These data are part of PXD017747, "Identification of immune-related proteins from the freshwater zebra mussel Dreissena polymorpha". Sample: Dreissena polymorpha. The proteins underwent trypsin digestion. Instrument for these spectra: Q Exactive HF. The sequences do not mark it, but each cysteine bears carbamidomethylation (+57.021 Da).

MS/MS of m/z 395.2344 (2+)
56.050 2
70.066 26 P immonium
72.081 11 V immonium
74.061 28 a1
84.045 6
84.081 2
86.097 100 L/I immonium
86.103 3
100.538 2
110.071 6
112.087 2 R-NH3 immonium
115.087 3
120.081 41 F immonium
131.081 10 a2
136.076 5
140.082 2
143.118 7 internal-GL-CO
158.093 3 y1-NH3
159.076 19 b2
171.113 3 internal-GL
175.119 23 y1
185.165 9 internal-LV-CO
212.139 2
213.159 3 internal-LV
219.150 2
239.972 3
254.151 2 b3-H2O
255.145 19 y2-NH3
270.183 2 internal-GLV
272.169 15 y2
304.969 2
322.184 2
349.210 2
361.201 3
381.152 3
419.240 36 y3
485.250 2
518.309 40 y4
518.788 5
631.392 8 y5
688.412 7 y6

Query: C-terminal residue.
R = arginine.

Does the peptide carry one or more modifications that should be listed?
Negative.

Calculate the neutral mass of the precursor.
A neutral mass of 788.454 Da follows from (m/z − 1.00728) × 2.

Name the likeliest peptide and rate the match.
TGLVFPR
Probability: 99%

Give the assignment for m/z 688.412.
The peak at m/z 688.412 is assigned to y6, which represents the last 6 residues (GLVFPR), charge 1+.

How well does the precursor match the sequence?
Compared with the calculated m/z (395.2345), the error amounts to -0.3 ppm.

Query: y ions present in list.
y1, y2, y3, y4, y5 and y6.

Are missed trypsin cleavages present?
Missed sites: 0.